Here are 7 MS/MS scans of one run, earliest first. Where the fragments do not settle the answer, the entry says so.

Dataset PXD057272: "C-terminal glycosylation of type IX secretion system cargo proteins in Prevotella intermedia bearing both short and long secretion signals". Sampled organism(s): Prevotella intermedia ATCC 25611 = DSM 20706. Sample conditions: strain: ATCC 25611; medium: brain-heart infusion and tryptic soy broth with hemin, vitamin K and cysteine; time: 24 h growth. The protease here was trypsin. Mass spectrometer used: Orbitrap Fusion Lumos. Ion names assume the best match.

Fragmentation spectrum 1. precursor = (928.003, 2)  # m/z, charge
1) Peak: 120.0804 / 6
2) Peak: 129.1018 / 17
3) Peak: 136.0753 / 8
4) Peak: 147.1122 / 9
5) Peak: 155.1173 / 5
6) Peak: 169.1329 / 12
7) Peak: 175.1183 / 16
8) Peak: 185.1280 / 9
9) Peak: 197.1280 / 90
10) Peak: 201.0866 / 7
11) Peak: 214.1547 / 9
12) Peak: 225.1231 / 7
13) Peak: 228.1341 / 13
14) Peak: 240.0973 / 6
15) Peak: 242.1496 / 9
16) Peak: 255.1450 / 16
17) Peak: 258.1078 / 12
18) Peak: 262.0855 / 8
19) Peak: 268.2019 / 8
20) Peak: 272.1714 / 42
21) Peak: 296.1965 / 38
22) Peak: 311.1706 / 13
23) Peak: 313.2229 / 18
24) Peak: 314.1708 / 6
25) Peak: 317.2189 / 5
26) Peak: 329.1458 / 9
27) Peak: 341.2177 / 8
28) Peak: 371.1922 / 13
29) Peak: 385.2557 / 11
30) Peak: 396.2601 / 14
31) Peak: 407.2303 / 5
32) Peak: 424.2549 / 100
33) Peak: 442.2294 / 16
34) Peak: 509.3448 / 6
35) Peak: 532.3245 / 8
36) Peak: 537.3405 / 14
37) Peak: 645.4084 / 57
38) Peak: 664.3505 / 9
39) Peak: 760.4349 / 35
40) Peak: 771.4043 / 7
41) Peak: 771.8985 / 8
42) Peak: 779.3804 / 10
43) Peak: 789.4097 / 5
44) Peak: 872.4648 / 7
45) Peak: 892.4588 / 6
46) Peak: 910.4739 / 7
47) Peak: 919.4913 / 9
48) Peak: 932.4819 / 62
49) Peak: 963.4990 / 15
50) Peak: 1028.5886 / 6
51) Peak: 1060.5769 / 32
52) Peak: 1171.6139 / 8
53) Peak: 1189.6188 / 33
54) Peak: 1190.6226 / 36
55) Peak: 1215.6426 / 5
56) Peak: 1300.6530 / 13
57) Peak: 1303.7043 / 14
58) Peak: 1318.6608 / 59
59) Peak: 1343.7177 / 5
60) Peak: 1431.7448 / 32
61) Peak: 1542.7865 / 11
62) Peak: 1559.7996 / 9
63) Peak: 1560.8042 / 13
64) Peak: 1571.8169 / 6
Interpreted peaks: 120.0804 immonium F | 169.1329 a(2) | 175.1183 y(1) | 197.1280 b(2) | 214.1547 internal-QI-CO | 228.1341 internal-VQ | 242.1496 internal-QI | 255.1450 y(2)-NH3 | 268.2019 a(3) | 272.1714 y(2) | 296.1965 b(3) | 341.2177 internal-VQI | 371.1922 internal-QIE | 385.2557 y(3) | 396.2601 a(4) | 407.2303 b(4)-NH3 | 424.2549 b(4) | 509.3448 a(5) | 532.3245 y(4) | 537.3405 b(5) | 645.4084 y(5) | 760.4349 y(6) | 771.4043 y(13)-H2O++ | 771.8985 y(13)-NH3++ | 919.4913 precursor-NH3++ | 932.4819 y(8) | 1060.5769 y(9) | 1171.6139 y(10)-H2O | 1189.6188 y(10) | 1190.6226 y(10) isotope | 1300.6530 y(11)-H2O | 1318.6608 y(11) | 1431.7448 y(12) | 1542.7865 y(13)-NH3 | 1559.7996 y(13) | 1560.8042 y(13) isotope
Peptide: [Delta:H(2)C(2)]-LGVQIEEKGDDLFIPR (90%)
Modified residues: an acetaldehyde adduct on the N-terminus
Protein: UDP-N-acetylglucosamine 1-carboxyvinyltransferase (murA, A0A246EV77)
Stretches of unproven order: L1-G2, G9-D10

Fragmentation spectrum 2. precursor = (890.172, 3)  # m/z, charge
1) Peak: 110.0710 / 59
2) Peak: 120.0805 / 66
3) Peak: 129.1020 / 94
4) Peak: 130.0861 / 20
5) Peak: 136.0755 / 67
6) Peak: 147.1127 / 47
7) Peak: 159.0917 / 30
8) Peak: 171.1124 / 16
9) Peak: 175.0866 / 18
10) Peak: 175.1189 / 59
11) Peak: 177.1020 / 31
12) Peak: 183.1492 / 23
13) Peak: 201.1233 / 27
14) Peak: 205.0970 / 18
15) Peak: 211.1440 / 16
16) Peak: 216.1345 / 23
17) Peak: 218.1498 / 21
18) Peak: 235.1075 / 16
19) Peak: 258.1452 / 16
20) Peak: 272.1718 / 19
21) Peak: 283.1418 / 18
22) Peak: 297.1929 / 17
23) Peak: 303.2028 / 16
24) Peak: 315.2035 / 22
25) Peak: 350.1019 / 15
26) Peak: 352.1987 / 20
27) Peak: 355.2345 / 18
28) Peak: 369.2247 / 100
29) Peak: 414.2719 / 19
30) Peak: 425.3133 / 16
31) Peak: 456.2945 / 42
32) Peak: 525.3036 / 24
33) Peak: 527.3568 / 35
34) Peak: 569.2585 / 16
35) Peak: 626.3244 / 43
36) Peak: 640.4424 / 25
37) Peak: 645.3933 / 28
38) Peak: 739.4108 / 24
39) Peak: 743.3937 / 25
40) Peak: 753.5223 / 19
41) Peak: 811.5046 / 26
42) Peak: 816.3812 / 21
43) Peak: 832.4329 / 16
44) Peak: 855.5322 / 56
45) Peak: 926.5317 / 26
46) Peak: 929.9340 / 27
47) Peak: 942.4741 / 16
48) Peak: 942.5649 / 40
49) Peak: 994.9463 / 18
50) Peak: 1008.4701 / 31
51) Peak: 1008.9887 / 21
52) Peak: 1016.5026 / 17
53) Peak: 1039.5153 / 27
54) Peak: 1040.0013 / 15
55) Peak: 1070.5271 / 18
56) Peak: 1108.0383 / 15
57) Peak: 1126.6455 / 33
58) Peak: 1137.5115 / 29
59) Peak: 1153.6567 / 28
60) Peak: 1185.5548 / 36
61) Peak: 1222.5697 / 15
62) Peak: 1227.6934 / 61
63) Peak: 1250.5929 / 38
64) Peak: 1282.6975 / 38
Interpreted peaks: 129.1020 y(1)-H2O | 130.0861 y(1)-NH3 | 147.1127 y(1) | 201.1233 y(2)-NH3 | 216.1345 b(2) | 218.1498 y(2) | 297.1929 b(3)-H2O | 315.2035 b(3) | 414.2719 b(4) | 425.3133 internal-VVIL | 525.3036 internal-PLTAAA | 527.3568 b(5) | 640.4424 b(6) | 645.3933 y(7) | 753.5223 b(7) | 855.5322 y(9) | 942.5649 y(10) | 1153.6567 y(12)-NH3 | 1227.6934 b(12)
Peptide: SKVVILLTDGSNNVGDISPLTAAAIAK via the M+1 peak (90%)
Modified residues: none
Stretches of unproven order: S1-K2, T8-N12, N13-I17, P19-L20, T21-I25

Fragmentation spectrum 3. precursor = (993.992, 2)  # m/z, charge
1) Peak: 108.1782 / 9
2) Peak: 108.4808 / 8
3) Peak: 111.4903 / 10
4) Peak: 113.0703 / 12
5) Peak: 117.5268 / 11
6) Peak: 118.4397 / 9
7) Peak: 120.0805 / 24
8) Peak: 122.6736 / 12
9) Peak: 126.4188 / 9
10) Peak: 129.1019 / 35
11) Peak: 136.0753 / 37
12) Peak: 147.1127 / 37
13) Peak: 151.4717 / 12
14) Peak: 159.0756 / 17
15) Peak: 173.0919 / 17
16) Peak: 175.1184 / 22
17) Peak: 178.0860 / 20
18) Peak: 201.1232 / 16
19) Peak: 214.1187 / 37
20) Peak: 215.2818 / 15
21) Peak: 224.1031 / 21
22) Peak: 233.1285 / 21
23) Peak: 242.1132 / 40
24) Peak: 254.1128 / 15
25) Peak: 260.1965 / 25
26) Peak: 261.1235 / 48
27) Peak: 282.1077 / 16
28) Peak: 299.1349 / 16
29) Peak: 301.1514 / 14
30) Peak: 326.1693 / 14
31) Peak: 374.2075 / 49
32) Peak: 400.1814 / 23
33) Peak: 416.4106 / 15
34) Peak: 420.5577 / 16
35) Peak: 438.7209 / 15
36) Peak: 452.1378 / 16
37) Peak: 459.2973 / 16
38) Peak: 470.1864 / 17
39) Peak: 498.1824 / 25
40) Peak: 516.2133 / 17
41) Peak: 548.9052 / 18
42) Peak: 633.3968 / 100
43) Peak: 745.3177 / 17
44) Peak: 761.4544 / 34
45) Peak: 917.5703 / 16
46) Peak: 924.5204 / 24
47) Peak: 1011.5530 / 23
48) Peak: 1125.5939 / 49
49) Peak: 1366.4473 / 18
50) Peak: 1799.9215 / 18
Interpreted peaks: 113.0703 a(1) | 120.0805 immonium F | 129.1019 y(1)-H2O | 136.0753 immonium Y | 147.1127 y(1) | 159.0756 internal-TG | 201.1232 internal-TV | 214.1187 a(2) | 224.1031 b(2)-H2O | 233.1285 internal-PY-CO | 242.1132 b(2) | 260.1965 y(2) | 261.1235 internal-PY | 282.1077 b(3)-NH3 | 299.1349 b(3) | 301.1514 internal-VNS | 374.2075 internal-PYI | 400.1814 b(4) | 498.1824 b(5)-NH3 | 633.3968 y(5) | 745.3177 b(7)-H2O | 761.4544 y(7) | 924.5204 y(8) | 1011.5530 y(9) | 1125.5939 y(10)
Peptide: [Delta:H(2)C(2)]-NTGTDFTVNSYGAPYILK (75%)

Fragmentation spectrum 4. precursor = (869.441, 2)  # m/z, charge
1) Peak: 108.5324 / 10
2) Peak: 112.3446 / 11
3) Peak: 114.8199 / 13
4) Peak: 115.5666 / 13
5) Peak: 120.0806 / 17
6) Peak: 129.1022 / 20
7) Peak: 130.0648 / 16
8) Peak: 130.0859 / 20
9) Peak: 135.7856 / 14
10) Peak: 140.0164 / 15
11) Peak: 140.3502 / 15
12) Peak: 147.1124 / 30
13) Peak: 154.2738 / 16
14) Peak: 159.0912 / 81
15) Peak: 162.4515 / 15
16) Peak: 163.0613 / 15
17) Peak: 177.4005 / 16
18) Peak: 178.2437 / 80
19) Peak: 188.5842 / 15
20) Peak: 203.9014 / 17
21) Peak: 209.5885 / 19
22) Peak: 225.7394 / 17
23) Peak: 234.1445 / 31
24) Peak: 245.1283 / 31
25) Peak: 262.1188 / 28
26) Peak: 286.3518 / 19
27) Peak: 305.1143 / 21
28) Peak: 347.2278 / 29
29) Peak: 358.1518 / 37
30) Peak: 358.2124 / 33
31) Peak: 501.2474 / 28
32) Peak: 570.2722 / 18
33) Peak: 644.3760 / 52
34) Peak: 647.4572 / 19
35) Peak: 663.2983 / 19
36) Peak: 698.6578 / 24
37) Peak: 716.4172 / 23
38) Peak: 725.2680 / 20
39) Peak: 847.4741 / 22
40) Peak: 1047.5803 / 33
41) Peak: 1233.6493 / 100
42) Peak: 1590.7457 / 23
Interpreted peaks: 120.0806 immonium F | 129.1022 y(1)-H2O | 130.0859 y(1)-NH3 | 147.1124 y(1) | 159.0912 immonium W | 234.1445 y(2) | 262.1188 internal-NF | 347.2278 y(3) | 358.1518 b(3) | 644.3760 y(5)-H2O | 1047.5803 y(10) | 1233.6493 y(11)
Peptide: WGNFWSLGGAW[Oxidation]IISK (35%) or WGNFWSLGGAW[Oxidation]LISK (35%)
These differ only by I and L, which have the same mass.

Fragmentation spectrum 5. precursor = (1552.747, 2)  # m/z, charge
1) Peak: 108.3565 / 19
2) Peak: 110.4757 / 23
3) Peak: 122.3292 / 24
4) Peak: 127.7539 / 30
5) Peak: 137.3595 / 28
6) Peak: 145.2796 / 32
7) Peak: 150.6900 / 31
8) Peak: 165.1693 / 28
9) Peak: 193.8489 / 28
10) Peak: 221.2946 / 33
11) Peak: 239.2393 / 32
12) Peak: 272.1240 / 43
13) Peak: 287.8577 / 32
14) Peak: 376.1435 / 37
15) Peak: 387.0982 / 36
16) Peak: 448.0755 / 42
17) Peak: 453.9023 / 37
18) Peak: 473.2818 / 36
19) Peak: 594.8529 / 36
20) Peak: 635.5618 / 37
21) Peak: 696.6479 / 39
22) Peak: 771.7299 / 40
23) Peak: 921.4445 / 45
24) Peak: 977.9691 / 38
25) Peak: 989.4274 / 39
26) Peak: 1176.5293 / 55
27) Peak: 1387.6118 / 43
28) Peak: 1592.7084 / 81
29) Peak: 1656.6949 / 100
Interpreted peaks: 473.2818 y(4) | 921.4445 y(8) | 1387.6118 y(12) | 1592.7084 y(15)-CH4SO | 1656.6949 y(15)
Peptide: ILEPIYDLEVYVPGDYMGDVM[Oxidation]SDLQGR via the M+1 peak (55%)

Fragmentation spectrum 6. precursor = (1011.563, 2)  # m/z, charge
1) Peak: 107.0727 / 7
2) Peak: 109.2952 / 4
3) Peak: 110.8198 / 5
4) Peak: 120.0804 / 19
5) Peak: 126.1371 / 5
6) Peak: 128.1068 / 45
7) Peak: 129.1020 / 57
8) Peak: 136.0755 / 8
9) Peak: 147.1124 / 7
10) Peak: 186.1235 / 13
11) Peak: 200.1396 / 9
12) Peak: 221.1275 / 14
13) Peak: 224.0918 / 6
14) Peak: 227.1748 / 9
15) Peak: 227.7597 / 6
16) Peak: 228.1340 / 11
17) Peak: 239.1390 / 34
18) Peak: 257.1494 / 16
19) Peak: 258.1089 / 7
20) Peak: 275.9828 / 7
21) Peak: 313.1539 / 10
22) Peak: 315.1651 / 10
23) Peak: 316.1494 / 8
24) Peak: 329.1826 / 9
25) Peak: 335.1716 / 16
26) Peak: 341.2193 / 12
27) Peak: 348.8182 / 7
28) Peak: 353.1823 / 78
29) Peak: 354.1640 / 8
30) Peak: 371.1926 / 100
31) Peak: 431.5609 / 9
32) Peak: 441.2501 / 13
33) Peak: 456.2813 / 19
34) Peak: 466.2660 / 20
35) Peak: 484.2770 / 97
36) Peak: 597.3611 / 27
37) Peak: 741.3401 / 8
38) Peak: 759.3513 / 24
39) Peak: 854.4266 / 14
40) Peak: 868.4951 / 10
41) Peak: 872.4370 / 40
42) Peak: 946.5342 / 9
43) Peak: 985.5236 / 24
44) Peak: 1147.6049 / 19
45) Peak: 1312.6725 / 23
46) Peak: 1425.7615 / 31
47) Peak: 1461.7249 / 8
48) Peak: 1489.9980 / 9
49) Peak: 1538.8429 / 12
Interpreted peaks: 120.0804 immonium F | 128.1068 a(1) | 186.1235 internal-GK | 200.1396 internal-NL-CO | 227.1748 internal-LL | 228.1340 internal-NL | 239.1390 b(2)-H2O | 257.1494 b(2) | 313.1539 y(2) | 315.1651 internal-EGK | 316.1494 internal-LSD | 329.1826 internal-TNL | 341.2193 internal-NLL | 353.1823 b(3)-H2O | 354.1640 b(3)-NH3 | 371.1926 b(3) | 441.2501 y(3) | 456.2813 a(4) | 466.2660 b(4)-H2O | 484.2770 b(4) | 597.3611 b(5) | 868.4951 y(7) | 1312.6725 y(11) | 1425.7615 y(12) | 1538.8429 y(13)
Peptide: [Acetyl]-LTNLLLSDIEGKEIKFF (85%)
Modified residues: acetylation on the N-terminus
Stretches of unproven order: L1-T2, S7-E10, G11-I14

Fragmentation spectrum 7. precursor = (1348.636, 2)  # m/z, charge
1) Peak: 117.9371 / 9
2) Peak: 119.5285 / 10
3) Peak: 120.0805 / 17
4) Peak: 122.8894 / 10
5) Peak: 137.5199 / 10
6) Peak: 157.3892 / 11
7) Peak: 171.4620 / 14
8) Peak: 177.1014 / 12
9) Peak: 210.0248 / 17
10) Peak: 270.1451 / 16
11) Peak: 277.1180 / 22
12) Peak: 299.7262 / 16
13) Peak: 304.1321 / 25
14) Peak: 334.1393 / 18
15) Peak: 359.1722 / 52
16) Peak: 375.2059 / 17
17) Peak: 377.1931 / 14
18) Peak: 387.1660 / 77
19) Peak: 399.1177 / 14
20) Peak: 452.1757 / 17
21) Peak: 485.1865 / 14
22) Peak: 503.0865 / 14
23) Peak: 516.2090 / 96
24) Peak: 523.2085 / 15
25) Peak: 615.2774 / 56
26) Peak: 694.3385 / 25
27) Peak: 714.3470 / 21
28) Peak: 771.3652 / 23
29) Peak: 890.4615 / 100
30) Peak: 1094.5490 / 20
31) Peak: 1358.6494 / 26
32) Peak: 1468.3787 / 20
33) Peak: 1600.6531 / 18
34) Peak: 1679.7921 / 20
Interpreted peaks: 120.0805 immonium F | 277.1180 internal-FE | 304.1321 internal-VGM[Oxidation] | 334.1393 internal-GFE | 359.1722 a(4) | 387.1660 b(4) | 516.2090 b(5) | 615.2774 b(6) | 694.3385 y(6) | 714.3470 b(7) | 771.3652 b(8) | 890.4615 y(8) | 1094.5490 y(10) | 1358.6494 y(12) | 1679.7921 y(15)
Peptide: [Glu->pyro-Glu]-EAGFEVVGM[Oxidation]VASYTYGFPVAEEAFK (40%)